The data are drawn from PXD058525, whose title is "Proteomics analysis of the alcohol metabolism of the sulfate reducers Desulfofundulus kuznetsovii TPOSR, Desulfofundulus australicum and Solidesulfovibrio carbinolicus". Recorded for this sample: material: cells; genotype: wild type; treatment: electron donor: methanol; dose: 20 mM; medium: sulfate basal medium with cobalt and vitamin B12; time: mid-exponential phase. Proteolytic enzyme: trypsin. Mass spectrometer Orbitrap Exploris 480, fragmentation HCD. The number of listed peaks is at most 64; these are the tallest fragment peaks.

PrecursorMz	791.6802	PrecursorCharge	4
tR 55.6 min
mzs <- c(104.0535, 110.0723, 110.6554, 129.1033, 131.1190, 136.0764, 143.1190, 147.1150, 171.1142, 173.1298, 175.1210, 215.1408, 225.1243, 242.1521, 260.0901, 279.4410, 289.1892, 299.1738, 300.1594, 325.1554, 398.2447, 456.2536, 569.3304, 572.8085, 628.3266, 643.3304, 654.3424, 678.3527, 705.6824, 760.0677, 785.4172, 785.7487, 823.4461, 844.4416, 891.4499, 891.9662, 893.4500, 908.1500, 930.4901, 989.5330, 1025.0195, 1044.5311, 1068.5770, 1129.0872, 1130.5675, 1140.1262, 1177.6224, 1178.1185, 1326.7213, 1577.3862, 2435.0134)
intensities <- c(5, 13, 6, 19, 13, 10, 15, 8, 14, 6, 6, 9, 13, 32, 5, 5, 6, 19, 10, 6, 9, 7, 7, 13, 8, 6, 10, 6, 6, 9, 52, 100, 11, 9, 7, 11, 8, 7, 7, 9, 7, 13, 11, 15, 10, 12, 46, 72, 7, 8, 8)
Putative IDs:
#1 LQGVGIELPPLAGHPDDILELAAHFAAEAAK [90%]
PTMs: none
Formula: C144H227N37O43
Intensity explained: 45%
Backbone bonds with an ion: 10 of 30
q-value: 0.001
Protein match: Fis family transcriptional regulator (C3Y92_17240, A0A4V0YR81)
Protein positions: 296-326
Measured neutral mass: 3162.692 Da
Peak annotations:
147.1150  y1+
289.1892  y3+
844.4416  y8+
785.4172  y15++
891.4499  y17++
1129.0872  y22++
1177.6224  y23++
242.1521  b2+
299.1738  b3+
398.2447  b4+
129.1033  y1-H2O+
225.1243  b2-NH3+
300.1594  int(GIE)
110.0723  H immonium
1178.1185  y23++ 13C